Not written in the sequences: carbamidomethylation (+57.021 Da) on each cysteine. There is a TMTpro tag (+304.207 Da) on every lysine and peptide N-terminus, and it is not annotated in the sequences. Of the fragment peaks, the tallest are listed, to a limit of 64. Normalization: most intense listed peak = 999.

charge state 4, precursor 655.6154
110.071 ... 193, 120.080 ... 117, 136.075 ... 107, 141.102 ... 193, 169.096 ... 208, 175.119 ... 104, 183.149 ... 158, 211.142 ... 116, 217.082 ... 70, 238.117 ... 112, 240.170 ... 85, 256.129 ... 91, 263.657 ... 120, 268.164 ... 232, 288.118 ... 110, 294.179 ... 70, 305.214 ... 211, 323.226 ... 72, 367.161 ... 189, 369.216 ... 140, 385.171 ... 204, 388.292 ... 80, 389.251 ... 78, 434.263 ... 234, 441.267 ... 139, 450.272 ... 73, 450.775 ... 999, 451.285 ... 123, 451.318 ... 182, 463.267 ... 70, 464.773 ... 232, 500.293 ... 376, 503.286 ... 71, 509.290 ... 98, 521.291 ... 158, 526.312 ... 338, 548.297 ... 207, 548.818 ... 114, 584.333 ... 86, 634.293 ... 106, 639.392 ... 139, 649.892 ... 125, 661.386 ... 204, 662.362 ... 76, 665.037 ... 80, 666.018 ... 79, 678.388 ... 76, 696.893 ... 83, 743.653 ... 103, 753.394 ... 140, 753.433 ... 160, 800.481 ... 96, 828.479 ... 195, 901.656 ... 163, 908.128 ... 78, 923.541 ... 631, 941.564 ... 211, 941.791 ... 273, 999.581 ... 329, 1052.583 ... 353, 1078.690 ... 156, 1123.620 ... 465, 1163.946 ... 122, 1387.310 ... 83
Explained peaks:
175.119	y1 +R
389.251	y3 +TI
526.312	y4 +H
263.657	y4 2+
639.392	y5 +L
753.433	y6 +N
923.541	y8 +GL
1052.583	y9 +E
1123.620	y10 +A
548.297	b2 +QD
661.386	b3 +L
999.581	b7
509.290	y4-NH3
753.394	y14-H2O 2+
238.117	int PAS-H2O
256.129	int PAS
268.164	int LT[-18.0106]A
288.118	int ASE
385.171	int PASE
110.071	imm(H)
305.214	tag ion
Top candidate: QDLLT[-18.0106]AAPASEIAEGLNLHTIR, probability 85%
Mass error: -1.1 ppm
Intensity explained: 41%
Cleavages seen: 11 of 21
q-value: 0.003
Taxon: Homo sapiens
Stretches of unproven order: Q1-D2, L4-A7, P8-I12, G15-L16, T20-I21

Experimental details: Derived from Homo sapiens. The sample: run type: fraction series; material: spinal cord tissue; extract: high-pH reversed-phase peptide fraction; fraction: 86. enzyme=trypsin. Instrument: Orbitrap Astral; fragmentation: HCD.